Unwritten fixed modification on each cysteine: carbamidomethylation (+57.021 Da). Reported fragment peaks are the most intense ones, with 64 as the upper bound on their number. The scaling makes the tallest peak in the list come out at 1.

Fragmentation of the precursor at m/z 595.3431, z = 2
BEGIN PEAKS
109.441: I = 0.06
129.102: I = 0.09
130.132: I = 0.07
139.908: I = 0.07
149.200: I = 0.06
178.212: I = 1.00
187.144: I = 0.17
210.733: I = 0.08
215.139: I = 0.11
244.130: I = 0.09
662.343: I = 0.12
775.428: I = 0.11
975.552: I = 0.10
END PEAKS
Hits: {"LTSLLESK(+114.04)GK": "90%"}
PTMs: a diglycine remnant of ubiquitin on K8 | Chemical formula: C51H92N14O18 | Calculated monoisotopic mass: 1188.6714 Da | Backbone bonds with an ion: 3 of 9 | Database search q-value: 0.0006 | Protein: Tetratricopeptide repeat protein 5 (TTC5, Q8N0Z6) | Species: Homo sapiens | Observed mass: 1188.672 Da | Order not shown by the fragments: L1-T2, S3-L4, E6-K10
Peak labels:
| m/z | ion |
|---|---|
| 129.102 | y1-H2O |
| 187.144 | a2 |
| 215.139 | b2 |
| 662.343 | y5 |
| 775.428 | y6 |
| 975.552 | y8 |

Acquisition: Sample source (organism): Homo sapiens. The sample: strain: HEK293T; material: cells; genotype: mysterin wild type overexpression; extract: K-ε-GG ubiquitin remnant peptide enrichment. Proteolysis was carried out with trypsin. Recorded with HCD fragmentation (instrument: Orbitrap Fusion Lumos).